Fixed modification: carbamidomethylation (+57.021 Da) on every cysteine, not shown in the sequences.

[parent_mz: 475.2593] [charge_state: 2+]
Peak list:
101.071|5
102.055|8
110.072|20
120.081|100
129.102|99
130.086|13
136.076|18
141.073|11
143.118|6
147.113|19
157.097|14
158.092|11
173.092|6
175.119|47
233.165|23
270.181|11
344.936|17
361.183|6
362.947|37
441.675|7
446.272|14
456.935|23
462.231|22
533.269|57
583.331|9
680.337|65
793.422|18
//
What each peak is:
  175.12 y1
  361.18 y3
  462.23 y4
  533.27 y5
  680.34 y6
  793.42 y7
  157.10 b2
  270.18 b3
  158.09 y1-NH3
  129.10 a2
  173.09 internal-AT
  102.06 Imm-E
  120.08 Imm-F
Match: GVIFATGER (confidence 99%)
Mods: none
Molecular formula: C42H68N12O13
Calculated mass: 948.5029 Da
Share of listed intensity explained: 68%
Backbone bonds with an ion: 6 of 8
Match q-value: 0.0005
Termini: one end was not made by the enzyme
Order not fixed by the main ion series: G1-V2, G7-E8

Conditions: The material is from Rattus norvegicus. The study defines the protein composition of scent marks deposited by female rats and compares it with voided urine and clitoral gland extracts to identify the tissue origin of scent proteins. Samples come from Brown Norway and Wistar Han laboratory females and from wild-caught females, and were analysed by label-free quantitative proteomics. Scent marks, urine or clitoral gland extracts diluted in 25 mM ammonium bicarbonate, in-solution trypsin digestion; nanoLC C18 (50 cm) 3-40% acetonitrile gradient, Q Exactive or Q Exactive HF, DDA top-10 HCD, label-free quantification. Recorded for this sample: method: nanoLC-MS/MS, data-dependent acquisition, label-free. Cleavage enzyme: trypsin.